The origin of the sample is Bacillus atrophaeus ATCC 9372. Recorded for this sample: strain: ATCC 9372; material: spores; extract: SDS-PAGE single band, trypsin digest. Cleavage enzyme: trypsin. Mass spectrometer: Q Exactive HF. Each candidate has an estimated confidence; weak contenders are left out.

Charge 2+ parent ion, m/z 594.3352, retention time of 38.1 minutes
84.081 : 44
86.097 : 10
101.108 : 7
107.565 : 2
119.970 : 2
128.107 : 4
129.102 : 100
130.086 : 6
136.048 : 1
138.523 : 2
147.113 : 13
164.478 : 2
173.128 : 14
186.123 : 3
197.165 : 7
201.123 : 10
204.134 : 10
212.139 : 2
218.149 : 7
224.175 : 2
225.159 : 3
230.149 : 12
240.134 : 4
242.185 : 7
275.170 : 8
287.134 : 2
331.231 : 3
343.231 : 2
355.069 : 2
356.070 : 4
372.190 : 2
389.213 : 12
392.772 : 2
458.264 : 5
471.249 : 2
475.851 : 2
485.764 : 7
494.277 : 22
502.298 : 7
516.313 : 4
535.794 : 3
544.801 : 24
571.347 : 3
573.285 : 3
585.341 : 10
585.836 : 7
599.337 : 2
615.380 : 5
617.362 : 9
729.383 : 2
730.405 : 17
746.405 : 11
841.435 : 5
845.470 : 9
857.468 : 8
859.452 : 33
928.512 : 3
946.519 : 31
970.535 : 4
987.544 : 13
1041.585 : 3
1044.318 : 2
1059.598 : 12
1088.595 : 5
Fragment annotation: 129.102 y1-H2O, 84.081 Imm-K-NH3, 859.452 y8, 544.801 y10++, 494.277 y9++, 730.405 y7, 173.128 a2, 987.544 y9, 147.113 y1, 389.213 y4, 230.149 int TK, 201.123 b2, 86.097 Imm-L/I, 204.134 y2, 275.170 y3, 101.108 Imm-K, 485.764 y9-NH3++, 502.298 y5, 130.086 y1-NH3, 458.264 b4, 1088.595 y10, 841.435 y8-H2O, 615.380 y6, 573.285 b5, 535.794 y10-H2O++, 186.123 y2-H2O, 372.190 y4-NH3, 212.139 int TK-H2O
Peptide call: VTKEDIINAGK
Confidence in the match: very high, 99%
Mods: none; Molecular formula: C51H90N14O18; Calculated mass: 1186.6558 Da; Explained intensity: 69%; Bonds covered: 10 of 10; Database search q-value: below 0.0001; Protein match: Metalloprotease (BATR1942_06230, A0ABM5LWT2); Taxon: Bacillus atrophaeus; Observed mass: 1186.656 Da; Order not fixed by the main ion series: none
Another precursor seems to contribute: KLTVETGQLAK (2+), giving 218.149 y2, 242.185 b2, 331.231 y3, 343.231 b3, 516.313 y5, 571.347 b5, 617.362 y6, 746.405 y7, 845.470 y8, 857.468 b8, 946.519 y9, 1059.598 y10